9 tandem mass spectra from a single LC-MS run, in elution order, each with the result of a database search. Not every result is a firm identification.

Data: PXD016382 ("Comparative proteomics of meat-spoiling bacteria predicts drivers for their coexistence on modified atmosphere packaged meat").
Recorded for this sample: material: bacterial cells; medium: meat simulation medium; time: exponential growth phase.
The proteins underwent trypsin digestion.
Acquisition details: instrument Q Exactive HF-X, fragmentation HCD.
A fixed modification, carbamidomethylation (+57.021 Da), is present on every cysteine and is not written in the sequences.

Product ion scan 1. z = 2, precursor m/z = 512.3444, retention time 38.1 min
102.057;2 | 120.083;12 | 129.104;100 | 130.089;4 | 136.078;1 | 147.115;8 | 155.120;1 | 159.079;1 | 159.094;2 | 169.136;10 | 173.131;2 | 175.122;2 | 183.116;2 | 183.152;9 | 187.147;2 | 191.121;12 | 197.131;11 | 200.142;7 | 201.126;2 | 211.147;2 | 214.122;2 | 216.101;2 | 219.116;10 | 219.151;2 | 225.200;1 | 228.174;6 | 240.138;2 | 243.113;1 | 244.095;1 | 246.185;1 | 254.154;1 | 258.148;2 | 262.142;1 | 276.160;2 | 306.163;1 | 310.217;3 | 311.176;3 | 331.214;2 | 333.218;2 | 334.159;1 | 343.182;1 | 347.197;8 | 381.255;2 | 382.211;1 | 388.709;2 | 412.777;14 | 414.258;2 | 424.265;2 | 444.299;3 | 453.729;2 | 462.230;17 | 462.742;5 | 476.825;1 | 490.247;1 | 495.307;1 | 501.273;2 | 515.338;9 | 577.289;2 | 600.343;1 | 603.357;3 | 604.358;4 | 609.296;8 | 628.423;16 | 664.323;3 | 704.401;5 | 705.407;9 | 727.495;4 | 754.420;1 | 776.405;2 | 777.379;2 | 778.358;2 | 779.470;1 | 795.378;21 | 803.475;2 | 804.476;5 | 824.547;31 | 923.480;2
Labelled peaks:
824.55,y(8)
628.42,y(6)
412.78,y(8)(2+)
515.34,y(5)
200.14,b(2)
727.50,y(7)
444.30,y(4)
310.22,internal PVI
381.26,internal PVIA
175.12,y(1)
331.21,y(3)
183.12,b(2)-17
476.83,y(9)(2+)
Putative peptide: AKPVIAIVGR [99%]
Monoisotopic mass: 1022.6600 Da; Precursor neutral mass: 1022.674 Da; Order taken from the database: V8-G9

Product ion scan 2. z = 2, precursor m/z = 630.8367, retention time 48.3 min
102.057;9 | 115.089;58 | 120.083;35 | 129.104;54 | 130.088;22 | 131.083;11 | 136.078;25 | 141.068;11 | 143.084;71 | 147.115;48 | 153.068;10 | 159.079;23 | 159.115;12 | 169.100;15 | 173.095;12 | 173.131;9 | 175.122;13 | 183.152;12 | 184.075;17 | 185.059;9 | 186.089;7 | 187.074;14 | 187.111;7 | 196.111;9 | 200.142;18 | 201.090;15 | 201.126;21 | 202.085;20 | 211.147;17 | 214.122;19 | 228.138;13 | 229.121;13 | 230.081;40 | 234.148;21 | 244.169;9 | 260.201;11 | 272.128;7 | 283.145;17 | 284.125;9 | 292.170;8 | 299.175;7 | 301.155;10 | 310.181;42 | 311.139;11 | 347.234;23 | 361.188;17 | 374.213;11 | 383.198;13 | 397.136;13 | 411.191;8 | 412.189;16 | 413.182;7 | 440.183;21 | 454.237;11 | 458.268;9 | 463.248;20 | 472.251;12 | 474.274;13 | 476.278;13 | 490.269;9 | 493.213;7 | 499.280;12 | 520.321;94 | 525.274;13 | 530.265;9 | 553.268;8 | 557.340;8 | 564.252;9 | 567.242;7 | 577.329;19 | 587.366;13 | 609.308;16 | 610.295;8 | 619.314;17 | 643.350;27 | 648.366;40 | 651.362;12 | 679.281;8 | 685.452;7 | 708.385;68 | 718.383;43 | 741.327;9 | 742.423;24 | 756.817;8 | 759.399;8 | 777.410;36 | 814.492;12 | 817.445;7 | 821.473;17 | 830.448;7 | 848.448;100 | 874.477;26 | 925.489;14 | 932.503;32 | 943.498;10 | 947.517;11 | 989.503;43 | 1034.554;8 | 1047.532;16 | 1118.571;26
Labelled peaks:
718.38,y(6)
989.50,y(9)
874.48,y(8)
159.08,b(2)
619.31,y(5)
525.27,b(6)-18
175.12,y(1)
141.07,b(2)-18
131.08,a(2)
490.27,y(4)
244.17,a(3)
102.06,imm E
817.45,y(7)
Putative peptide: SAIDGVVEDVTR [90%]
Monoisotopic mass: 1259.6357 Da; Precursor neutral mass: 1259.659 Da; Order taken from the database: S1-A2, D9-T11

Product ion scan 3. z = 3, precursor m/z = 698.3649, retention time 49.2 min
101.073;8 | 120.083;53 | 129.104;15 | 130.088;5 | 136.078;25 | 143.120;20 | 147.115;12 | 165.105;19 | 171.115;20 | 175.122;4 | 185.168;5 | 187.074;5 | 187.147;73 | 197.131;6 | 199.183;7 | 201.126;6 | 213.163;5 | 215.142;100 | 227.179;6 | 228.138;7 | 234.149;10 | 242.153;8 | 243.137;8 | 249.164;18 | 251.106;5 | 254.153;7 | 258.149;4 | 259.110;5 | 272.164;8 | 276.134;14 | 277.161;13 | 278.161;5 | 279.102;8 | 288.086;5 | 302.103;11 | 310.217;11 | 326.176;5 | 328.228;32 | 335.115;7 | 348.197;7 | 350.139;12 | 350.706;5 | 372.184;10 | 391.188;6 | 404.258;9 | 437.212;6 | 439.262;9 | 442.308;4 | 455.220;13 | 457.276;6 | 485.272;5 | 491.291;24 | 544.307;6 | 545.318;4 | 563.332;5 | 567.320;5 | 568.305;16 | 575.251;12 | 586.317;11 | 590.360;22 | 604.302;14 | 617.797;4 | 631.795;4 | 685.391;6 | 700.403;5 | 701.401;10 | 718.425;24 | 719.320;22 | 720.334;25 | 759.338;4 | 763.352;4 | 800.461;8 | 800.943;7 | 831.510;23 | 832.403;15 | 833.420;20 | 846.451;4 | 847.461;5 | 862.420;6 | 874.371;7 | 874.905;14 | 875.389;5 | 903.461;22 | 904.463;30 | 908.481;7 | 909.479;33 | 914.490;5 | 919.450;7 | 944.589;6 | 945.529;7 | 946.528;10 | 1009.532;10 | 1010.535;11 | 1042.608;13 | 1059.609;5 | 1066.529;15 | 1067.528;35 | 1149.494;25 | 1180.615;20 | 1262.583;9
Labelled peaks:
120.08,imm F
909.48,y(17)(2+)
1149.49,b(10)
491.29,y(5)
718.43,y(7)
831.51,y(8)
590.36,y(6)
129.10,y(1)-18
276.13,b(2)
1042.61,y(10)-17
147.12,y(1)
575.25,b(10)(2+)
701.40,y(7)-17
234.15,y(2)
1262.58,b(11)
404.26,y(4)
101.07,imm Q
919.45,b(8)
944.59,y(9)
862.42,b(7)
288.09,internal GN[Deamidated]D
700.40,y(7)-18
259.11,b(2)-17
350.71,y(7)-18(2+)
130.09,y(1)-17
1059.61,y(10)
631.80,b(11)(2+)
258.15,internal SGL
763.35,b(6)
Putative peptide: FQSDREVGN[Deamidated]DILQVSGLSK [98%]
Monoisotopic mass: 2092.0437 Da; Precursor neutral mass: 2092.073 Da; Order taken from the database: F1-Q2, S3-E6, G16-L17

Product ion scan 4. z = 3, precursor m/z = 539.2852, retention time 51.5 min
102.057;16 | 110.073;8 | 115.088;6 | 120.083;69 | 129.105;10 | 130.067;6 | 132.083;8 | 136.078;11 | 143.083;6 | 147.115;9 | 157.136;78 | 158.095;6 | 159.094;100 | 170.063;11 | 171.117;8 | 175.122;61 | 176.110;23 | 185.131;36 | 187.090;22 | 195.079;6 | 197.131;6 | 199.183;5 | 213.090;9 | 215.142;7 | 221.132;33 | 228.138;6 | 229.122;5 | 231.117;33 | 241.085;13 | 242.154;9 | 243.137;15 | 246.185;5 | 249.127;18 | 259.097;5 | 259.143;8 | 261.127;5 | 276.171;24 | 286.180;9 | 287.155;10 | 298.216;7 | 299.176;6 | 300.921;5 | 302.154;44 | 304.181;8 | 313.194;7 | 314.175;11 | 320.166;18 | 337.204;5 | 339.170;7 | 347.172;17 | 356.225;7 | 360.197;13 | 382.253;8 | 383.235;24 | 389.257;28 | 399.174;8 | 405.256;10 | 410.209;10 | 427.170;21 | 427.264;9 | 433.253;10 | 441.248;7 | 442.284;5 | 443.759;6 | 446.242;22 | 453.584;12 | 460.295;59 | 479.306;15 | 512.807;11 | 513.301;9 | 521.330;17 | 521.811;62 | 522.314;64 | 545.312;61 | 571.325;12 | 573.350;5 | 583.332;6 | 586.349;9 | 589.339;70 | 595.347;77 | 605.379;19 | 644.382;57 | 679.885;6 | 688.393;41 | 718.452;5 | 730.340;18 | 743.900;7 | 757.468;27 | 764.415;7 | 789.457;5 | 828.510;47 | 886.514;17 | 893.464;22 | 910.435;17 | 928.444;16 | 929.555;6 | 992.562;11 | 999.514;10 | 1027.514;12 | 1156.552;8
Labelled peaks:
159.09,imm W
157.14,internal AL-28
595.35,y(10)(2+)
589.34,y(5)
120.08,imm F
522.31,y(9)(2+) 13C
521.81,y(9)(2+)
175.12,y(1)
460.30,y(4)
688.39,y(11)(2+)
185.13,internal AL
389.26,y(3)
276.17,y(2)
427.17,b(3)
730.34,b(5)
910.44,b(7)-18
886.51,y(8)
928.44,b(7)
102.06,a(1)
241.09,b(2)
571.33,y(5)-18
1027.51,b(8)
512.81,y(9)-18(2+)
314.18,internal EAL
999.51,a(8)
513.30,y(9)-17(2+)
213.09,a(2)
286.18,internal ALT
304.18,internal FR
399.17,a(3)
1156.55,b(9)
259.14,y(2)-17
743.90,y(12)(2+)
215.14,internal LT
197.13,internal LT-18
443.76,y(8)(2+)
158.10,y(1)-17
229.12,internal VE
789.46,y(7)
442.28,y(4)-18
Putative peptide: EE[Dehydrated]WFRPTVEALTR [65%]; E[Dehydrated]EWFRPTVEALTR [20%]
Precursor neutral mass: 1614.834 Da

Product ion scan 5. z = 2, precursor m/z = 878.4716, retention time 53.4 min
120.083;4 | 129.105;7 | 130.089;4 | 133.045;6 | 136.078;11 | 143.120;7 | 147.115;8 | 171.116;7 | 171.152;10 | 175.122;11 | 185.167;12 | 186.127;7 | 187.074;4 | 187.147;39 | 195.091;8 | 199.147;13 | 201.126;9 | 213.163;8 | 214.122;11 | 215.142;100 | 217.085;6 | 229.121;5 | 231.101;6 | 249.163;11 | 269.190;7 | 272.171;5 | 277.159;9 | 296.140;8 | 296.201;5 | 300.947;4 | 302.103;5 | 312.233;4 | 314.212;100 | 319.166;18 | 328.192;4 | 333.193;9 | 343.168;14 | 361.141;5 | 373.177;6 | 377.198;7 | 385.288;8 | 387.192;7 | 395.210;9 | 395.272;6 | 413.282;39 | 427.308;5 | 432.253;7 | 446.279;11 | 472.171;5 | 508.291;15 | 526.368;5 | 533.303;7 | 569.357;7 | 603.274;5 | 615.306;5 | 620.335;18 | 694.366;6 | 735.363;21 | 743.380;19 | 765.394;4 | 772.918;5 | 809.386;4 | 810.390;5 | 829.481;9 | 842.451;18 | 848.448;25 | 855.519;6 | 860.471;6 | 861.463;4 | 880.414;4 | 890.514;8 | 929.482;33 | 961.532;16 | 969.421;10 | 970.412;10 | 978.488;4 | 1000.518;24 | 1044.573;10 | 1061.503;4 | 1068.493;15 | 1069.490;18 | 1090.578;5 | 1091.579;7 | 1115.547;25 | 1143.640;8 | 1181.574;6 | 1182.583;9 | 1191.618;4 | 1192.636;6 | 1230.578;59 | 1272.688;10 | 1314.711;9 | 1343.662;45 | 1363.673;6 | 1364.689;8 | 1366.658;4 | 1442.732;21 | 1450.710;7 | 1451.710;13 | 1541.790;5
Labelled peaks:
314.21,b(3)
215.14,b(2)
1230.58,y(12)
1343.66,y(13)
413.28,b(4)
187.15,a(2)
929.48,y(9)
1115.55,y(11)
1000.52,y(10)
1442.73,y(14)
743.38,y(7)
842.45,y(8)
199.15,internal VV
185.17,internal LV-28
446.28,y(4)
175.12,y(1)
171.15,internal VV-28
333.19,y(3)
201.13,internal IS
213.16,internal LV
385.29,a(4)
395.27,b(4)-18
373.18,internal DASV
296.20,b(3)-18
229.12,internal ID
526.37,b(5)
302.10,internal DDA
1541.79,y(15)
187.07,internal DA
312.23,internal LVV
328.19,internal VID
Putative peptide: TLVVIDDASVN[Ammonia-loss]AEISAR [70%]
Precursor neutral mass: 1754.929 Da

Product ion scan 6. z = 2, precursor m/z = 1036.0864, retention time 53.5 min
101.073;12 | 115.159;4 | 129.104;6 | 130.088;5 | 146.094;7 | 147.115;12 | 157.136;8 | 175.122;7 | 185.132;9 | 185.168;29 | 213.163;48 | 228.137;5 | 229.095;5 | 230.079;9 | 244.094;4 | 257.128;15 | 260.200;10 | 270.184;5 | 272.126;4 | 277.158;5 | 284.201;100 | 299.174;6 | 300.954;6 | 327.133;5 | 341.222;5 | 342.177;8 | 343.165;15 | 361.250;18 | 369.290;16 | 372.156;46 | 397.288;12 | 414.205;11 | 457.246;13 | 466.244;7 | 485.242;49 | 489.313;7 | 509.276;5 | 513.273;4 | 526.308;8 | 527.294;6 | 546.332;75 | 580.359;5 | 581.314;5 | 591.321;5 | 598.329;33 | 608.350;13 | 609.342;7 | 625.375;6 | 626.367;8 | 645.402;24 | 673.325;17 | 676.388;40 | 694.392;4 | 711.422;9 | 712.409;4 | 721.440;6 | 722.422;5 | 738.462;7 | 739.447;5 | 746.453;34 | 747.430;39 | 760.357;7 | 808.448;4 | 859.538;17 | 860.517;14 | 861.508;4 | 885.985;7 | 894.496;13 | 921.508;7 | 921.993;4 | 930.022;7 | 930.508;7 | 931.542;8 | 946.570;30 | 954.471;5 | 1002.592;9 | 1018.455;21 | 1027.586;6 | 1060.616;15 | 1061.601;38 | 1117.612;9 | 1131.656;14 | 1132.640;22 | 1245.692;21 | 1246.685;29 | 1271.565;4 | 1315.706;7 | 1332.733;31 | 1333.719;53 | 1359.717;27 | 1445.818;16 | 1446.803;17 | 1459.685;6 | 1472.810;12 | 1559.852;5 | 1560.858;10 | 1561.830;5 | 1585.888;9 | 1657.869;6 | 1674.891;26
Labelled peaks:
284.20,b(3)
546.33,y(5)
1333.72,y(13)
213.16,b(2)
746.45,y(7)
946.57,y(9)
185.17,a(2)
1246.69,y(12)
1674.89,y(16)
645.40,y(6)
361.25,y(3)
1446.80,y(14)
859.54,y(8)
369.29,a(4)
1060.62,y(10)
1131.66,y(11)
608.35,b(6)-17
894.50,y(17)(2+)
101.07,imm Q
397.29,b(4)
147.12,y(1)
260.20,y(2)
1560.86,y(15)
185.13,internal AL
157.14,internal AL-28
1315.71,y(13)-18
738.46,b(7)
489.31,y(4)
885.99,y(17)-17(2+)
721.44,b(7)-17
129.10,y(1)-18
299.17,internal ALN
625.38,b(6)
1657.87,y(16)-17
130.09,y(1)-17
228.14,internal LN
229.10,internal NN
Putative peptide: LVALNNLSN[Deamidated]ANSLTVGQTLK [45%]; LVALNNLSNAN[Deamidated]SLTVGQTLK [25%]; LVALN[Deamidated]NLSNANSLTVGQTLK [15%]; LVALNN[Deamidated]LSNANSLTVGQTLK [10%]
Precursor neutral mass: 2070.158 Da

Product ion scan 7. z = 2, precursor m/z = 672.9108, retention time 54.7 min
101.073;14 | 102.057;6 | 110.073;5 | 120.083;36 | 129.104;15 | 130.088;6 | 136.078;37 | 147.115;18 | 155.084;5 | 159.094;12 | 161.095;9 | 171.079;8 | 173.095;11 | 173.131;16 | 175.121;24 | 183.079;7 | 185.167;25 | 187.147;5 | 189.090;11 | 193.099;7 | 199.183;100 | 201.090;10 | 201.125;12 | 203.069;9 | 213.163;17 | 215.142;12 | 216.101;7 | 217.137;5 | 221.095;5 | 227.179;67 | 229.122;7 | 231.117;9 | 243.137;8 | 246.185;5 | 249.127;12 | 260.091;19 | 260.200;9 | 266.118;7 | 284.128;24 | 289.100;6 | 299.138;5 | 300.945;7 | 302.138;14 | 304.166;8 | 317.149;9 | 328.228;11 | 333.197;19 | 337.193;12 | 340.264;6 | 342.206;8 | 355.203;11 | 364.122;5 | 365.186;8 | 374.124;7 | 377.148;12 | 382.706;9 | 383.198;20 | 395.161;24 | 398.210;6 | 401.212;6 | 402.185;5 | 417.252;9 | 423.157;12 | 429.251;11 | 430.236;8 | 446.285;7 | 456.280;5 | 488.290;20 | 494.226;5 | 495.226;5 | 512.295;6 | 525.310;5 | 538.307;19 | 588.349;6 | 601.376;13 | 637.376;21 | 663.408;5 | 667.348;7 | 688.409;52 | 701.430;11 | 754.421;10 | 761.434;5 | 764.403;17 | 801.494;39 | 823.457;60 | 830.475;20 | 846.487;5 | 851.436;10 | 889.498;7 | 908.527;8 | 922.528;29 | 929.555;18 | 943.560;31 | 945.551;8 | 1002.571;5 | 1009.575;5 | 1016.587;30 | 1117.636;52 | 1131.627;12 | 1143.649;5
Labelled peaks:
199.18,a(2)
227.18,b(2)
688.41,y(6)
1117.64,y(10)
801.49,y(7)
1016.59,y(9)
175.12,y(1)
488.29,y(4)
929.56,y(8)
101.07,imm Q
601.38,y(5)
328.23,b(3)
417.25,y(3)
317.15,internal TSQ
430.24,internal LTSQ
304.17,y(2)
102.06,imm E
525.31,b(5)-18
299.14,internal TSQ-18
456.28,y(8)-18(2+)
663.41,precursor-18(2+)
Putative peptide: LLTSQLSLALER via the M+1 peak [99%]
Monoisotopic mass: 1342.7820 Da; Precursor neutral mass: 1343.807 Da (M+1 peak); Order taken from the database: none

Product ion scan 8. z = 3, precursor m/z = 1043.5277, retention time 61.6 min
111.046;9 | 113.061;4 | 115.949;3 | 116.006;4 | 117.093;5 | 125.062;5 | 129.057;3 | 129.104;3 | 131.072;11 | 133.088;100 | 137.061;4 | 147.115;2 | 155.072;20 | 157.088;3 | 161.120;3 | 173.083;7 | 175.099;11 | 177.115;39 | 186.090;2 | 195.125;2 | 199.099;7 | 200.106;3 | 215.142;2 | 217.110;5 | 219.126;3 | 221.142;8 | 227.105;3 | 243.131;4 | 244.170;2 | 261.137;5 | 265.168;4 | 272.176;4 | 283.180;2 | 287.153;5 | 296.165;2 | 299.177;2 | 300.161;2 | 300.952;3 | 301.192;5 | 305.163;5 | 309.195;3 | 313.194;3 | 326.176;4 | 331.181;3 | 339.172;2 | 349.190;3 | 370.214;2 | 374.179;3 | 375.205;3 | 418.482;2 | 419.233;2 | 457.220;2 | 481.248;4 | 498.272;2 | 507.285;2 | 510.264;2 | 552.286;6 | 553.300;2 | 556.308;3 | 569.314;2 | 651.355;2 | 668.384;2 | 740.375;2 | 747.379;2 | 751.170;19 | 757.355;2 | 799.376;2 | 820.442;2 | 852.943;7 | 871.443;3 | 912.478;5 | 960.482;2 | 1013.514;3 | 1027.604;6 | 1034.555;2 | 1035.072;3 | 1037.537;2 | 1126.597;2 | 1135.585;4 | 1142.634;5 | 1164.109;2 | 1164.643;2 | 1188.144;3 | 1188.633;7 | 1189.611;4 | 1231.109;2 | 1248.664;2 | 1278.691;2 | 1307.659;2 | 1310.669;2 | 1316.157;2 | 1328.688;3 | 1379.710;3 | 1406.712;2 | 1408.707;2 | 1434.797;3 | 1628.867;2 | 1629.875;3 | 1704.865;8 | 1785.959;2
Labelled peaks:
1704.87,y(14)
852.94,y(14)(2+)
552.29,b(6)-17
1135.59,y(9)
481.25,b(5)-17
1379.71,y(11)
129.10,y(1)-18
200.11,b(2)
313.19,b(3)
1248.66,y(10)
370.21,b(4)
1231.11,y(21)(2+)
296.17,b(3)-17
1037.54,precursor-18(3+)
147.12,y(1)
668.38,b(7)
569.31,b(6)
1316.16,y(23)(2+)
651.36,b(7)-17
1406.71,b(14)-18
1785.96,y(15)-18
498.27,b(5)
1408.71,y(25)(2+)
1307.66,y(23)-17(2+)
Putative peptide: QALGQAVENAEVDVPEVMIEQETEMLKK [90%]
Monoisotopic mass: 3127.5417 Da; Precursor neutral mass: 3127.561 Da; Order taken from the database: Q1-A2, E8-V14, P15-V17, E20-K27

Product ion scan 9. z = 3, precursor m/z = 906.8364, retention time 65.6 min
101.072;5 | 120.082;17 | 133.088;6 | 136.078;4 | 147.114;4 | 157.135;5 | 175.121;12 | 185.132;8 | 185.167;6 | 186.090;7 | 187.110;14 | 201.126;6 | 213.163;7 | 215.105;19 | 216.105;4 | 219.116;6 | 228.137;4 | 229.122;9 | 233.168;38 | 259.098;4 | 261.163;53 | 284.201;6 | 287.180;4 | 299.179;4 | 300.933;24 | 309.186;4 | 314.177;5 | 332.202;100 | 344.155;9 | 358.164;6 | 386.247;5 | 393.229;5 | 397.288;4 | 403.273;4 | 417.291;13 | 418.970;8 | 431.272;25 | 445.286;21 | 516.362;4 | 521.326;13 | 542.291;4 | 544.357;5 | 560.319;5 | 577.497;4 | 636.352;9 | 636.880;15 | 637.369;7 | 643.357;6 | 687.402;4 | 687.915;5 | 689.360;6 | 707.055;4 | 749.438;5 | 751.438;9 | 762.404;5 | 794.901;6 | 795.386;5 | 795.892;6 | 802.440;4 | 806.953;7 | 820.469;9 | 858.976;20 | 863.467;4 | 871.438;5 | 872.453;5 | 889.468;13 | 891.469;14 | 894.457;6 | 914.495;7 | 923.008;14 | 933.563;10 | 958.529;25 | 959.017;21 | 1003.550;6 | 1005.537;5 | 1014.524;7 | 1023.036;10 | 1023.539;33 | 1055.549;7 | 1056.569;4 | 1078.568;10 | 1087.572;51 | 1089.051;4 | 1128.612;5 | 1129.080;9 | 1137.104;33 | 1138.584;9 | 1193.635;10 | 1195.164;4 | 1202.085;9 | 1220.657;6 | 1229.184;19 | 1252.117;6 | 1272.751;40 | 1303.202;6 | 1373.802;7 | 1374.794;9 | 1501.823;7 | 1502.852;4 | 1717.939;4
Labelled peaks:
332.20,b(3)
261.16,b(2)
1087.57,y(19)(2+)
1272.75,y(11)
233.17,a(2)
1137.10,y(20)(2+)
1023.54,y(18)(2+) 13C
958.53,y(17)(2+)
431.27,internal FALV
445.29,b(4)
858.98,y(15)(2+)
1229.18,y(22)(2+)
120.08,imm F
636.88,y(11)(2+)
923.01,y(16)(2+)
521.33,y(4)
417.29,a(4)
175.12,y(1)
1193.64,y(21)(2+)
933.56,y(8)
1023.04,y(18)(2+)
1078.57,y(19)-18(2+)
751.44,y(13)(2+)
229.12,internal VE
820.47,y(7)
636.35,y(5)
185.13,internal AL
1014.52,y(18)-17(2+)
1373.80,y(12)
914.50,y(16)-17(2+)
806.95,y(14)-17(2+)
213.16,internal LV
219.12,internal FA
358.16,internal VEE
284.20,internal ALV
1220.66,y(22)-17(2+)
201.13,internal VE-28
185.17,internal LV-28
544.36,b(5)
101.07,imm Q
393.23,y(3)
157.14,internal AL-28
749.44,y(6)
314.18,internal ELA
802.44,b(7)
687.40,y(12)(2+)
516.36,a(5)
Putative peptide: IFALVEEAQSQQTPLELAIDKFAR via the M+1 peak [99%]
Monoisotopic mass: 2716.4436 Da; Precursor neutral mass: 2717.487 Da (M+1 peak); Order taken from the database: I1-F2, S10-Q11, P14-E16, F22-A23